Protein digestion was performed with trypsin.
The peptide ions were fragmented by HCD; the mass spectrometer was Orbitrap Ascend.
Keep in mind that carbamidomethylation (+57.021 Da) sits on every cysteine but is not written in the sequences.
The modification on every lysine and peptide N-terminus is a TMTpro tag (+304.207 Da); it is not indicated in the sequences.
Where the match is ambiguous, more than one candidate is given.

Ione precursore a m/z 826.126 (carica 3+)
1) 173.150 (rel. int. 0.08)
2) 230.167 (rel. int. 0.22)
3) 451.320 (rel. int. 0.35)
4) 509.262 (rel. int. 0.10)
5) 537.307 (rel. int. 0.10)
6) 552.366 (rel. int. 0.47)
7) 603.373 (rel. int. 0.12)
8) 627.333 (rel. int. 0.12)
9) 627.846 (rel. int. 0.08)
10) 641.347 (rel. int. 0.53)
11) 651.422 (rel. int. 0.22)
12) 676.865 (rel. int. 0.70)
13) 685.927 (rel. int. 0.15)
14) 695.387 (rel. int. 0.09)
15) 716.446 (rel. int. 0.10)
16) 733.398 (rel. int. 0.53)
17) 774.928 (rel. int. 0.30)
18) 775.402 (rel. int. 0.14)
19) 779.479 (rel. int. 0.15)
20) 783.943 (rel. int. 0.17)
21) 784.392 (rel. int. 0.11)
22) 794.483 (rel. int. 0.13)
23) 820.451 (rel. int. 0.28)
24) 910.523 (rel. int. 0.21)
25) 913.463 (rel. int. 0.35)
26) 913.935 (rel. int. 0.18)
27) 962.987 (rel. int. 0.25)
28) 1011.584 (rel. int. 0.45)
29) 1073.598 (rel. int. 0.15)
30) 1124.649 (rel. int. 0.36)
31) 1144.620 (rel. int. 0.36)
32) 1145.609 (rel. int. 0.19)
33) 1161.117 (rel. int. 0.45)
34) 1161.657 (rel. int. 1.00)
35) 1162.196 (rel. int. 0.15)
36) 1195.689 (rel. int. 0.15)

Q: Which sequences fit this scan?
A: ANLLNNEAHAITMQVTK - almost certain

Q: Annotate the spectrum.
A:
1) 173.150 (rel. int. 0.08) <unknown>
2) 230.167 (rel. int. 0.22) <unknown>
3) 451.320 (rel. int. 0.35) <y1>
4) 509.262 (rel. int. 0.10) <unknown>
5) 537.307 (rel. int. 0.10) <unknown>
6) 552.366 (rel. int. 0.47) <y2>
7) 603.373 (rel. int. 0.12) <b3>
8) 627.333 (rel. int. 0.12) <unknown>
9) 627.846 (rel. int. 0.08) <unknown>
10) 641.347 (rel. int. 0.53) <b9++>
11) 651.422 (rel. int. 0.22) <y3>
12) 676.865 (rel. int. 0.70) <b10++>
13) 685.927 (rel. int. 0.15) <unknown>
14) 695.387 (rel. int. 0.09) <unknown>
15) 716.446 (rel. int. 0.10) <b4>
16) 733.398 (rel. int. 0.53) <b11++>
17) 774.928 (rel. int. 0.30) <b12-H2O++>
18) 775.402 (rel. int. 0.14) <b12-NH3++>
19) 779.479 (rel. int. 0.15) <y4>
20) 783.943 (rel. int. 0.17) <b12++>
21) 784.392 (rel. int. 0.11) <unknown>
22) 794.483 (rel. int. 0.13) <unknown>
23) 820.451 (rel. int. 0.28) <p-NH3+++>
24) 910.523 (rel. int. 0.21) <y5>
25) 913.463 (rel. int. 0.35) <b14++>
26) 913.935 (rel. int. 0.18) <unknown>
27) 962.987 (rel. int. 0.25) <unknown>
28) 1011.584 (rel. int. 0.45) <y6>
29) 1073.598 (rel. int. 0.15) <b7>
30) 1124.649 (rel. int. 0.36) <y7>
31) 1144.620 (rel. int. 0.36) <b8>
32) 1145.609 (rel. int. 0.19) <unknown>
33) 1161.117 (rel. int. 0.45) <unknown>
34) 1161.657 (rel. int. 1.00) <unknown>
35) 1162.196 (rel. int. 0.15) <unknown>
36) 1195.689 (rel. int. 0.15) <y8>

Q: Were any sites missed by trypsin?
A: Missed cleavages: none.

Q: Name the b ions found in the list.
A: b3, b4, b7, b8, b9, b10, b11, b12 and b14.

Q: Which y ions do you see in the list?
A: y1, y2, y3, y4, y5, y6, y7 and y8.